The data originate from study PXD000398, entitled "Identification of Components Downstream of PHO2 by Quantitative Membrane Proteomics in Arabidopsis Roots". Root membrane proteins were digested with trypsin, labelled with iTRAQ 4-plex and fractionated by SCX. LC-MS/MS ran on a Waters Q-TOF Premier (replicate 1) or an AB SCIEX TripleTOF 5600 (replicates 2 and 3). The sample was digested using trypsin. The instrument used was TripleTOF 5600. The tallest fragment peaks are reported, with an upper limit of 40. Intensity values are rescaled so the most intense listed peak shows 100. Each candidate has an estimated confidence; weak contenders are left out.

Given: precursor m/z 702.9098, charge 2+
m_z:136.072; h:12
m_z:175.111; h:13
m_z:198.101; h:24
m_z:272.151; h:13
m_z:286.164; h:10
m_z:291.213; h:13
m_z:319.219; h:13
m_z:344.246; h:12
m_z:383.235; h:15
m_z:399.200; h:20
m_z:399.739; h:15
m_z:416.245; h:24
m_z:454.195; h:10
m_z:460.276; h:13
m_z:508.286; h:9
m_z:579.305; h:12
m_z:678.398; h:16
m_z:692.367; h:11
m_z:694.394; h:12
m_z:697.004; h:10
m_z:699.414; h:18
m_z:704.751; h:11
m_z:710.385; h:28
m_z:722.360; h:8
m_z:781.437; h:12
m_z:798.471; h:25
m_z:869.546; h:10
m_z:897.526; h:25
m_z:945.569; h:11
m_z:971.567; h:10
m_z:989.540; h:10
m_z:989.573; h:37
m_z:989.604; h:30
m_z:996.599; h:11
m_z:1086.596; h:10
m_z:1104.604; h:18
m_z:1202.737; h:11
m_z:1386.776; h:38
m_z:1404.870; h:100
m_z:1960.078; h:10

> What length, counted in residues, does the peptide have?
Number of residues: 11.

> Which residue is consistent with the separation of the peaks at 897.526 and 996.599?
Peak-to-peak difference 99.073; matches valine (V), residue mass 99.068.

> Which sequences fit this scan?
[+144.1021]-RDPTLAVVAYR [almost certain, 99%]

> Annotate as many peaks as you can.
b(6)^2 399.739; b(2) 416.245; y(4) 508.286; y(6) 678.398; parent-17^2 694.394; b(5)-17 710.385; b(6)-17 781.437; b(6) 798.471; b(7) 897.526; y(9)-18 971.567; y(9) 989.573; b(8) 996.599; y(10)-18 1086.596; y(10) 1104.604

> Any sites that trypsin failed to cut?
1 missed: after R1.

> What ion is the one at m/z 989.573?
Identity of m/z 989.573: y(9) - the last 9 residues (PTLAVVAYR), charge 1+.

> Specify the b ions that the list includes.
b2, b6, b7 and b8.